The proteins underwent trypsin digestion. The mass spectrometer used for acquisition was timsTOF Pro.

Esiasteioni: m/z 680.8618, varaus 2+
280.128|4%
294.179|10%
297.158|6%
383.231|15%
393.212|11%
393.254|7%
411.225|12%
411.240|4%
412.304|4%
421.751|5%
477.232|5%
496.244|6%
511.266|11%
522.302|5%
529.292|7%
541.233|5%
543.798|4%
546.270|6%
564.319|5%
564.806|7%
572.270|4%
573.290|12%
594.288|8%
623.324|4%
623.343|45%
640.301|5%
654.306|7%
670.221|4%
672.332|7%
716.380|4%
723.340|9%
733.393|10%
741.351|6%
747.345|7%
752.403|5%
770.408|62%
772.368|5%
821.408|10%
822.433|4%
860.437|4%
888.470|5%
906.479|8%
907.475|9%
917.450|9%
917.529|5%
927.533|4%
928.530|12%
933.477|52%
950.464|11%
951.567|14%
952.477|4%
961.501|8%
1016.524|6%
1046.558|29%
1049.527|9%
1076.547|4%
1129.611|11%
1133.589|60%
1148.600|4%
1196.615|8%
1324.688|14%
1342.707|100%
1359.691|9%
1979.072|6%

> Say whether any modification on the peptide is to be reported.
No modification to report.

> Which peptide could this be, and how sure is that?
- QVSLYFTEVFK (0.99)

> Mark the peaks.
770.408 is y6+, 1133.589 is y9+, 933.477 is y7+, 623.343 is y5+, 1046.558 is y8+, 411.225 is b4-NH3+, 950.464 is b8-H2O+, 821.408 is b7-H2O+, 294.179 is y2+, 1049.527 is b9-H2O+, 1196.615 is b10-H2O+, 393.254 is y3+, 297.158 is b3-H2O+, 541.233 is internal YFTE, 752.403 is y6-H2O+, 522.302 is y4+

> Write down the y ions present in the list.
y2, y3, y4, y5, y6, y7, y8 and y9.

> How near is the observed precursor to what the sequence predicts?
m/z calculated: 680.8610. Resulting error: +1.2 ppm.

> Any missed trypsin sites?
Zero.